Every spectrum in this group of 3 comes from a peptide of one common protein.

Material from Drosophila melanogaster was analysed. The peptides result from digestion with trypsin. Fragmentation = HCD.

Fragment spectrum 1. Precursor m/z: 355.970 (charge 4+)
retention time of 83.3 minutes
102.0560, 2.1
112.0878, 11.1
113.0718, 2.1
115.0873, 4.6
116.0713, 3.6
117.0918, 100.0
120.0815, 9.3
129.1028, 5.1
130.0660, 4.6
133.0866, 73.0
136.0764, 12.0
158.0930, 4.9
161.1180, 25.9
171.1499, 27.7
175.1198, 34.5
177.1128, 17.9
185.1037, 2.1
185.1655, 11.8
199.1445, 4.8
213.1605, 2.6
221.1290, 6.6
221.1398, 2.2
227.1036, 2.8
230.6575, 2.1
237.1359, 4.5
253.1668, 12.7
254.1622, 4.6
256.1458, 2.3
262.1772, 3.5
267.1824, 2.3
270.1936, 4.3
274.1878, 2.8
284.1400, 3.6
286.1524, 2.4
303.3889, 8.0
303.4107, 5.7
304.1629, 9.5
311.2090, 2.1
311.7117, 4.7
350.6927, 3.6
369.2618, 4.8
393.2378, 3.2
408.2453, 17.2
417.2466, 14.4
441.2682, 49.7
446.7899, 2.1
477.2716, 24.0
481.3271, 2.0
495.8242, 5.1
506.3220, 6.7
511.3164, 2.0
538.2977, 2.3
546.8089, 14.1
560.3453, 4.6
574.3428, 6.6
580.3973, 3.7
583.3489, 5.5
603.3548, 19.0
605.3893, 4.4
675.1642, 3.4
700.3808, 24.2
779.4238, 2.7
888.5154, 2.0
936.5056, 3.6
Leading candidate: VVLRPRPWLER
Certainty: 0.99
Fragment assignments: y1 (175.1198), y2 (304.1629), y3 (417.2466), y5 (700.3808), y5^2 (350.6927), y7^2 (477.2716), y9^3 (408.2453), y10^3 (441.2682), b2 (199.1445), y1-NH3 (158.0930), y2-H2O (286.1524), y7-NH3 (936.5056), y8-NH3^2 (546.8089), y9-NH3^2 (603.3548), b5-H2O^2 (274.1878), a2 (171.1499), VLR internal (369.2618), PRPWLE internal (779.4238), immonium E (102.0560), immonium R-NH3 (112.0878)

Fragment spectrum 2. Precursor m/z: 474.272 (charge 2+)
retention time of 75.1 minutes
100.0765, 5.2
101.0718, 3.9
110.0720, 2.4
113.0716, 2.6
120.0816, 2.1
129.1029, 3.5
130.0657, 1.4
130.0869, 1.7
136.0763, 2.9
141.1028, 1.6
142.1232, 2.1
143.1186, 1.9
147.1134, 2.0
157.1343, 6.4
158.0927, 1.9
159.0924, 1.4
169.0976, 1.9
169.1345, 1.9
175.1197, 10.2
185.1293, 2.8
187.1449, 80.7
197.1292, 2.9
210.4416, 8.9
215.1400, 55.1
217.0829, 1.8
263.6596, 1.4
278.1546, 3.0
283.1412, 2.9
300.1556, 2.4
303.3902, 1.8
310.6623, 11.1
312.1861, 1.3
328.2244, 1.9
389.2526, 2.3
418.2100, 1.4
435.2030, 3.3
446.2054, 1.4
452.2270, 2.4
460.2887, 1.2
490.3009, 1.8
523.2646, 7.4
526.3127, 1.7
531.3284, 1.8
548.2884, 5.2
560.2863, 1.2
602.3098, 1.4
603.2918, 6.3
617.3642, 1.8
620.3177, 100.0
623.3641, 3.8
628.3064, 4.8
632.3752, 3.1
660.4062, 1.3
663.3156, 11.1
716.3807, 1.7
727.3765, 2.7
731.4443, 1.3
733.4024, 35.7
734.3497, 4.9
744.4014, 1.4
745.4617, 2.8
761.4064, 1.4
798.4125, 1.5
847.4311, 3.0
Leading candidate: TIIPANYR
Certainty: 0.99
Fragment assignments: y1 (175.1197), y3 (452.2270), y4 (523.2646), y5 (620.3177), y5^2 (310.6623), y6 (733.4024), b2 (215.1400), b3 (328.2244), y1-NH3 (158.0927), y3-NH3 (435.2030), y5-NH3 (603.2918), y6-NH3 (716.3807), b2-H2O (197.1292), a2 (187.1449), PA-CO internal (141.1028), PA internal (169.0976), PAN internal (283.1412), PANY internal (446.2054), immonium Y (136.0763)

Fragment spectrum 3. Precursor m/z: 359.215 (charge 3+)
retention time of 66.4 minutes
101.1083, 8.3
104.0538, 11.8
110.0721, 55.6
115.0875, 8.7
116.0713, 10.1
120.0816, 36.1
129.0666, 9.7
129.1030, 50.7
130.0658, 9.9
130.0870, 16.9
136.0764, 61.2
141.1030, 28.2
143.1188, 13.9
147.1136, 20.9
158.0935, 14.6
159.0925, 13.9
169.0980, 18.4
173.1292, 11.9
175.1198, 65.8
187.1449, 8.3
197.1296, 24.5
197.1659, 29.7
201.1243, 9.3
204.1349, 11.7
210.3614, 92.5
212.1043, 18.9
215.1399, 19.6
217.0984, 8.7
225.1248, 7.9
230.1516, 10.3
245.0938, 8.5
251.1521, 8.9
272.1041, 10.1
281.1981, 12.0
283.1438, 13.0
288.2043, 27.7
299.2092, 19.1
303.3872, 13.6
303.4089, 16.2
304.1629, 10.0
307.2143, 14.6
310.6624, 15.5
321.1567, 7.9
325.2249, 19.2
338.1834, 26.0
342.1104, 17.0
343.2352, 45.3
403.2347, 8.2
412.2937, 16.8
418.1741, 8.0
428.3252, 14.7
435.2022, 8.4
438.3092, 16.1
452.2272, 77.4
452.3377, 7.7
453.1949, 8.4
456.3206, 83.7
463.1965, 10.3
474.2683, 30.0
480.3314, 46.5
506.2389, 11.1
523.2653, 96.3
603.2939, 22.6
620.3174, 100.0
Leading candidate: KTIIPANYR
Certainty: 0.99
Fragment assignments: y1 (175.1198), y2 (338.1834), y3 (452.2272), y4 (523.2653), y5 (620.3174), y5^2 (310.6624), y8^2 (474.2683), b2 (230.1516), b3 (343.2352), b4 (456.3206), y1-NH3 (158.0935), y2-NH3 (321.1567), y3-NH3 (435.2022), y4-NH3 (506.2389), y5-NH3 (603.2939), b3-H2O (325.2249), b4-H2O (438.3092), a1 (101.1083), a4 (428.3252), PA-CO internal (141.1030), PA internal (169.0980), TI-CO internal (187.1449), TI-H2O internal (197.1296), TI internal (215.1399), PAN internal (283.1438), immonium Y (136.0764)

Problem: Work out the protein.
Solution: Large ribosomal subunit protein bL19m (mRpL19, Q9VHN6).

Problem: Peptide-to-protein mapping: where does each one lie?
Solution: KTIIPANYR (55-63), TIIPANYR (56-63), VVLRPRPWLER (213-223).

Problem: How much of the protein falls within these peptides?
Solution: In residues: 20 of 306, or 7%.